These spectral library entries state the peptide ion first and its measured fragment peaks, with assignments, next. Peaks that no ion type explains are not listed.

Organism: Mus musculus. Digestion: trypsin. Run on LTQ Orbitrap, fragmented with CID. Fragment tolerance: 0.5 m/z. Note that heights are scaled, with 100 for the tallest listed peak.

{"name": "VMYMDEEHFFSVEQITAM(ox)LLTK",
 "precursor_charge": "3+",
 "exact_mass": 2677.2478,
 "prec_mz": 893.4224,
 "x": [621.53, 692.56, 758.63, 793.53, 822.90, 906.61, 934.68, 943.69, 994.15, 1034.89, 1035.93, 1103.13, 1216.30, 1266.61, 1329.62],
 "ab": [16, 24, 22, 62, 22, 20, 19, 67, 28, 31, 18, 26, 100, 18, 25],
 "annotation": ["y5", "y6", "b12^2+", "y7", "b13^2+ or y14^2+", "y8", "b15-18^2+", "b15^2+", "b16^2+", "y9", "y9 13C", "b18^2+", "b20^2+", "b21^2+", "b10"]}
Estimated probability: 99%